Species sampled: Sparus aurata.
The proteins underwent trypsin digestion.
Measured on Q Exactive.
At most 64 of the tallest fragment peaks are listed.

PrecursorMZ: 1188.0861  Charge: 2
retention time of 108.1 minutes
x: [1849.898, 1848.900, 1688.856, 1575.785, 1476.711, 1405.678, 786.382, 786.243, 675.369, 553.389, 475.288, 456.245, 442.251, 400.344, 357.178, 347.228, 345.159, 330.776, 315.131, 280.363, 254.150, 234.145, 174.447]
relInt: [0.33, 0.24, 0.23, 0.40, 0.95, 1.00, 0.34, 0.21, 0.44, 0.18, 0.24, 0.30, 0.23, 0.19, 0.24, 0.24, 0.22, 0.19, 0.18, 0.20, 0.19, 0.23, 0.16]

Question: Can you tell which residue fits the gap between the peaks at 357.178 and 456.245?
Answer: Between the peaks lies a gap of 99.067, matching valine (V), for which the residue mass is 99.068.

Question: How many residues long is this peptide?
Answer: Length: 23 residues.

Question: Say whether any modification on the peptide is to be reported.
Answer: Yes, the peptide is modified: carbamidomethylation on C7 and carbamidomethylation on C14.

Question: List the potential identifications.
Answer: LGGEVAC(cam)LVAGTNC(cam)AQVAEQISK
Est. probability: 99%

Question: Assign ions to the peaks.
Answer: y13 at 1405.678 | y14 at 1476.711 | y6 at 675.369 | y15 at 1575.785 | y17 M+1 at 1849.898 | b5 at 456.245 | y4 at 475.288 | y3 at 347.228 | b4 at 357.178 | y17 at 1848.900 | y16 at 1688.856 | y2 at 234.145 | int(AC(cam)L) at 345.159

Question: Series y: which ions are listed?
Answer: y2, y3, y4, y6, y13, y14, y15, y16 and y17.

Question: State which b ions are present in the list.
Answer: b4 and b5.

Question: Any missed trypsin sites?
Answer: None present.